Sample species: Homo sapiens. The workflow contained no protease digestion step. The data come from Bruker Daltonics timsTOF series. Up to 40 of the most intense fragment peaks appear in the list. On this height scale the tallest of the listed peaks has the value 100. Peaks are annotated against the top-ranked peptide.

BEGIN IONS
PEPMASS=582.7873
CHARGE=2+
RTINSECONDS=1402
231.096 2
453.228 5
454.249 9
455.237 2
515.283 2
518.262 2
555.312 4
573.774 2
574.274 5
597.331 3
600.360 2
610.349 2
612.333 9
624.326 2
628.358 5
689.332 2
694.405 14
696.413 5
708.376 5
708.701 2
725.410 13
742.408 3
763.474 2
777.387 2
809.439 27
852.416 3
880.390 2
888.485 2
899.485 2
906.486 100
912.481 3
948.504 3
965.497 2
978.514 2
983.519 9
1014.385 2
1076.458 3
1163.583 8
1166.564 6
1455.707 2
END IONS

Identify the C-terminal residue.
Y, tyrosine.

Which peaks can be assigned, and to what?
906.49: y8
809.44: y7
694.41: y6
983.52: b9
612.33: int(PDLKTG)
453.23: y4
574.27: prec-NH3²⁺
555.31: int(PDLKT)
852.42: b8-H2O
518.26: y9²⁺
965.50: b9-H2O
231.10: a2
573.77: prec-H2O²⁺
888.49: y8-H2O

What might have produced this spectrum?
  EEPDLKTGLY (99%)

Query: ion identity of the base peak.
The peak at m/z 906.486 is assigned to y8, which represents the last 8 residues (PDLKTGLY), charge 1+.